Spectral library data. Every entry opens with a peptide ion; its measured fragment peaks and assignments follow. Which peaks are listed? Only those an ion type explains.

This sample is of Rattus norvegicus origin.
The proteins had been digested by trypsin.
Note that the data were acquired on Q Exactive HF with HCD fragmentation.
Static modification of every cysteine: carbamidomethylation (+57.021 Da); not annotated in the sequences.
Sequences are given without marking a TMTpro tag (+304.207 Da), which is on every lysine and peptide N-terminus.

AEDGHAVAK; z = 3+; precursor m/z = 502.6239
266.125 5 int. GHA
305.214 42 cleaved tag
348.256 7 a1
376.252 13 b1
407.704 28 b5++
443.223 8 b6++
451.320 50 y1
505.294 11 b2
522.357 39 y2
620.321 36 b3
621.426 16 y3
677.343 100 b4
692.463 9 y4
Confidence in the match: 99%

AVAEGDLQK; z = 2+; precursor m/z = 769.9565
242.150 4 int. LQ
305.214 59 cleaved tag
348.256 29 a1
376.251 100 b1
447.325 9 a2
451.320 52 y1
475.320 42 b2
546.357 32 b3
562.353 10 y2-NH3
579.379 20 y2
647.405 6 a4
675.400 21 b4
692.462 26 y3
847.448 44 b6
864.510 12 y5
960.533 10 b7
993.552 5 y6
1064.591 13 y7
1088.589 7 b8
1163.657 4 y8
Confidence in the match: 99%

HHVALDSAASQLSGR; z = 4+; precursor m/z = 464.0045
157.134 5 int. AL-CO
158.092 26 y1-NH3
159.076 5 int. SA
175.119 38 y1
185.128 5 int. AL
198.087 4 int. SQ-H2O
209.140 5 int. HV-CO
215.114 12 y2-NH3
216.098 15 int. SQ
232.140 13 y2
237.134 5 int. HV
271.656 8 y5-H2O++
290.169 100 b2++
302.146 15 y3-NH3
305.214 24 cleaved tag
319.172 55 y3
339.704 71 b3++
375.222 87 b4++
414.278 17 a1
431.764 17 b5++
432.256 58 y4
442.273 82 b1
489.278 39 b6++
523.789 39 b7-H2O++
532.794 18 b7++
543.288 27 y5-NH3
551.337 7 a2
559.307 15 b8-H2O++
560.315 15 y5
568.312 5 b8++
579.332 35 b2
647.347 21 y6
678.401 11 b3
749.437 5 b4
Confidence in the match: 99%